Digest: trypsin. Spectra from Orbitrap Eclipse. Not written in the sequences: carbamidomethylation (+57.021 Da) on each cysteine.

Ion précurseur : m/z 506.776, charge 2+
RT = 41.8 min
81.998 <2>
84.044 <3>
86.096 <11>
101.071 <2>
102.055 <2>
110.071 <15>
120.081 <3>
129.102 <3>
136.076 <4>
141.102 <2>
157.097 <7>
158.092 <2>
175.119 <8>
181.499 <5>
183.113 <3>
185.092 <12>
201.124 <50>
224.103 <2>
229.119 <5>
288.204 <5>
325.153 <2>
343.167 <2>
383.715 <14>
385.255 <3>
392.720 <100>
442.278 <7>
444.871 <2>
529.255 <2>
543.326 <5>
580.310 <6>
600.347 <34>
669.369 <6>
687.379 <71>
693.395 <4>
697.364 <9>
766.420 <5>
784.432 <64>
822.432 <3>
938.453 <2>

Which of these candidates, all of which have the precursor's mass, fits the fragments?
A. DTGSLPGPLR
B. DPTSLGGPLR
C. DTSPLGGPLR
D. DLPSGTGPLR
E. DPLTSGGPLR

Choose D, DLPSGTGPLR. b and y ions matched: 4 for A, 4 for B, 4 for C, 10 for D and 5 for E.

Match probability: 99%
Annotated peaks: y8++ 392.72, y7 687.38, y8 784.43, a2 201.12, y6 600.35, y8-H2O++ 383.72, int PS 185.09, Imm-L/I 86.10, y1 175.12, int PS-CO 157.10, y4 442.28, y7-H2O 669.37, b2 229.12, y8-H2O 766.42, y5 543.33, y2 288.20, y3 385.26, y1-NH3 158.09
Further peaks fit a co-eluting peptide: HFGSATHLSHQELYELR (4+), giving y4 580.31, y5 693.40, y6 822.43, b9 938.45